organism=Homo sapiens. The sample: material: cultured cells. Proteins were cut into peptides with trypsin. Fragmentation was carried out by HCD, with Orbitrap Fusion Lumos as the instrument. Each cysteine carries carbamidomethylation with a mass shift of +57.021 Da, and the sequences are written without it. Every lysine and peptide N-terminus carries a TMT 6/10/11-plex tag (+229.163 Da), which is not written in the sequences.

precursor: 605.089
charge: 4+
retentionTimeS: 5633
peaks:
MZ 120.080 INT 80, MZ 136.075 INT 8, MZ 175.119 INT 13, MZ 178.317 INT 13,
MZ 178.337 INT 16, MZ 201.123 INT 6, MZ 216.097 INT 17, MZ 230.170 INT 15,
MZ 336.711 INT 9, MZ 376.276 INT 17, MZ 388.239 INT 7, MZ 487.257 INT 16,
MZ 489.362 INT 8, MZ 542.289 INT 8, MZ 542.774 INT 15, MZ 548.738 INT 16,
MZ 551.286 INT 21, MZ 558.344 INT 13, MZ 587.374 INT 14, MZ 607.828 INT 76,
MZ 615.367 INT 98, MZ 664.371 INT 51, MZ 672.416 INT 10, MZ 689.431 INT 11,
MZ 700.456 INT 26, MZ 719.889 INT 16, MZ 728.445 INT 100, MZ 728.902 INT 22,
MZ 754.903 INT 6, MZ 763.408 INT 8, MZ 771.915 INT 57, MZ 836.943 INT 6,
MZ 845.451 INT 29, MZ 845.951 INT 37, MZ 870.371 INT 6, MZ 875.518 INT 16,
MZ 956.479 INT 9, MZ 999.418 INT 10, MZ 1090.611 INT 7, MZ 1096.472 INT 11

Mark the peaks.
175.12 -> y1 +R, 672.42 -> y5, 336.71 -> y5++, 487.26 -> y8++ +GED, 551.29 -> y9++ +Q, 607.83 -> y10++ +L, 664.37 -> y11++ +I, 771.92 -> y13++ +SQ, 845.45 -> y14++ +F, 388.24 -> b2 +GT, 558.34 -> b4 +LG, 615.37 -> b5 +G, 728.45 -> b6 +L, 875.52 -> b7 +F, 1090.61 -> b9 +SQ, 956.48 -> y8-NH3, 542.77 -> y9-NH3++, 719.89 -> y12-NH3++, 763.41 -> y13-NH3++, 836.94 -> y14-NH3++, 587.37 -> a5, 700.46 -> a6, 216.10 -> int(SQ), 120.08 -> imm. F, 230.17 -> whole tag, 845.95 -> y14++ isotope

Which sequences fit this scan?
GTLGGLFSQILQGEDIVRER (confidence 0.99)

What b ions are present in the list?
b2, b4, b5, b6, b7 and b9.

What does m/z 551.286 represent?
m/z 551.286 is labelled y9++, which refers to the last 9 residues (QGEDIVRER), charge 2+.